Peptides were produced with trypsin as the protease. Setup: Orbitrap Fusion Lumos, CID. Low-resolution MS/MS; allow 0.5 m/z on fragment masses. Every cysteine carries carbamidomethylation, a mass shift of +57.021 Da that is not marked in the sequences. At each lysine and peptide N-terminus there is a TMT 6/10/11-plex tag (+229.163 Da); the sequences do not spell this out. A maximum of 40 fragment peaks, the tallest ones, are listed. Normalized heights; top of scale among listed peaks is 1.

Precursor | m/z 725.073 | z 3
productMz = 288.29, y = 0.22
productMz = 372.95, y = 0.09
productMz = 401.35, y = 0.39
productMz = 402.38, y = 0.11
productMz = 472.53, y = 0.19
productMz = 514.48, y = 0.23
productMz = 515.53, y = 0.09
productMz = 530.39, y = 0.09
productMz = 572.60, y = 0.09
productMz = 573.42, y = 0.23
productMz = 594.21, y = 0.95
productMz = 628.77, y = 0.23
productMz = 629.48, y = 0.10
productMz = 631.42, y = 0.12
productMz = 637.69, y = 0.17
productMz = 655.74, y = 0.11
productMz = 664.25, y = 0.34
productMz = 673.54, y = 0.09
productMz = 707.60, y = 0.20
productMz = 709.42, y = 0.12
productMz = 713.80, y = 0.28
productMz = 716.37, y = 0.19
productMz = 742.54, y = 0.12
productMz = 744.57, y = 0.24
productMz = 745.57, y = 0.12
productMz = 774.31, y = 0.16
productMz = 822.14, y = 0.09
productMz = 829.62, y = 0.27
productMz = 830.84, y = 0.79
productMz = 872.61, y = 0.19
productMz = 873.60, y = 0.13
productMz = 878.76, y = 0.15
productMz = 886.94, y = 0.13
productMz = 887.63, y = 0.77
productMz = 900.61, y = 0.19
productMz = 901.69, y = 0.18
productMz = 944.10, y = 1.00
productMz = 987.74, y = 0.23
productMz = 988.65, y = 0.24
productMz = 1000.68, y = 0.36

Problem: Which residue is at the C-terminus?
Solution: That is arginine (R).

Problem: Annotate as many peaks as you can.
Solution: 288.29 = y2 +LR; 401.35 = y3 +I; 514.48 = y4 +L; 742.54 = y6 +DI; 829.62 = y7 +S; 900.61 = y8 +A; 987.74 = y9 +S; 530.39 = b3 +ATQ; 631.42 = b4 +T; 744.57 = b5 +L; 872.61 = b6 +Q; 594.21 = b9(2+) +ANE; 637.69 = b10(2+) +S; 716.37 = b12(2+) +AS; 774.31 = b13(2+) +D; 830.84 = b14(2+) +I; 664.25 = b11-H2O(2+); 707.60 = b12-H2O(2+); 886.94 = b15(2+) or y16(2+); 515.53 = y4 13C; 745.57 = b5 13C; 873.60 = b6 13C

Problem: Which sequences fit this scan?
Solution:
* ATQTLQANESASDILILR: 99%